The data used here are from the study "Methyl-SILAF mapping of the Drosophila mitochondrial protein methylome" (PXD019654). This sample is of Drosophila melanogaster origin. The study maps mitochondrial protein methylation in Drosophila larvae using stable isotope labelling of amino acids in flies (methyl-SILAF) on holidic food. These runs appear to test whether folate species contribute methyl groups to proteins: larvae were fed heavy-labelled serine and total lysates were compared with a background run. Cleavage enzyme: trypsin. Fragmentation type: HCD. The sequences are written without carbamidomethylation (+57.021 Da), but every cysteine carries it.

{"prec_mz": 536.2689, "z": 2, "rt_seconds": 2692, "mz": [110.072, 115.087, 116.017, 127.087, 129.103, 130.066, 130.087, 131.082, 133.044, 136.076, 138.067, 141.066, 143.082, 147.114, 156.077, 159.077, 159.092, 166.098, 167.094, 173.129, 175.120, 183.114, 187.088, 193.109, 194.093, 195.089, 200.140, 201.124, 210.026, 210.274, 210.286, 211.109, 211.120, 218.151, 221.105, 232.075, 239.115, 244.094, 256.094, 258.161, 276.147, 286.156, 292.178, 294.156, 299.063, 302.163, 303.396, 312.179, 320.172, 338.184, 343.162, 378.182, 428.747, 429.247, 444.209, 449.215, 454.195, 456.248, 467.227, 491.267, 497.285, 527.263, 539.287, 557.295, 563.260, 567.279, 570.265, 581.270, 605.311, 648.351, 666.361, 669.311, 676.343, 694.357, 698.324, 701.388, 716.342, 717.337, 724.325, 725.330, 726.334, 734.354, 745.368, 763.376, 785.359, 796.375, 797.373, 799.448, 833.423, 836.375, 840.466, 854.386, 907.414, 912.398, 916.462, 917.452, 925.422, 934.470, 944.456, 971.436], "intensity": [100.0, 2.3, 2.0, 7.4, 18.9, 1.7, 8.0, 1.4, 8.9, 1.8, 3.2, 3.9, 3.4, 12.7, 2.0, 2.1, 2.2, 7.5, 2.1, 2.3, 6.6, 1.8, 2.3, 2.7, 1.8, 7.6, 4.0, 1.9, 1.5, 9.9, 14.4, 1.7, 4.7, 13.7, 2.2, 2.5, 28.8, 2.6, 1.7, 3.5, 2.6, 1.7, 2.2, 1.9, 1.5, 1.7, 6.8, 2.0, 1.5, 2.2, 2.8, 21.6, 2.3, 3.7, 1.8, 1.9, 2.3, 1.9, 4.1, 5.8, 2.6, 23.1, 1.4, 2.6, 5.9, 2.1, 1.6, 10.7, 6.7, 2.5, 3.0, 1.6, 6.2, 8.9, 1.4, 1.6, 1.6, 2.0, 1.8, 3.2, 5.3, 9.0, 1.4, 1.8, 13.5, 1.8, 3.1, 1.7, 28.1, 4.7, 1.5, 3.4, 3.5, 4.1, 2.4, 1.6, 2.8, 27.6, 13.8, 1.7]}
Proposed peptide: HTVENICAK
How sure: 0.99
Close rivals: none
Monoisotopic mass: 1070.5179 Da
Intensity explained: 66%
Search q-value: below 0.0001
Protein: BcDNA.GH08312 (Sap-r, Q9Y125)
Taxon: Drosophila melanogaster
Neutral mass: 1070.523 Da
Assignments: 147.11 (y1) | 218.15 (y2) | 378.18 (y3) | 491.27 (y4) | 605.31 (y5) | 734.35 (y6) | 833.42 (y7) | 934.47 (y8) | 239.12 (b2) | 338.18 (b3) | 467.23 (b4) | 581.27 (b5) | 694.36 (b6) | 854.39 (b7) | 925.42 (b8) | 129.10 (y1-H2O) | 130.09 (y1-NH3) | 200.14 (y2-H2O) | 201.12 (y2-NH3) | 716.34 (y6-H2O) | 916.46 (y8-H2O) | 917.45 (y8-NH3) | 221.11 (b2-H2O) | 320.17 (b3-H2O) | 449.22 (b4-H2O) | 563.26 (b5-H2O) | 676.34 (b6-H2O) | 836.38 (b7-H2O) | 907.41 (b8-H2O) | 211.12 (a2) | 666.36 (a6) | 527.26 (precursor-H2O^2) | 232.08 (CA internal) | 244.09 (EN internal) | 343.16 (VEN internal) | 444.21 (TVEN internal) | 456.25 (VENI internal) | 110.07 (Imm-H) | 133.04 (Imm-C(cam))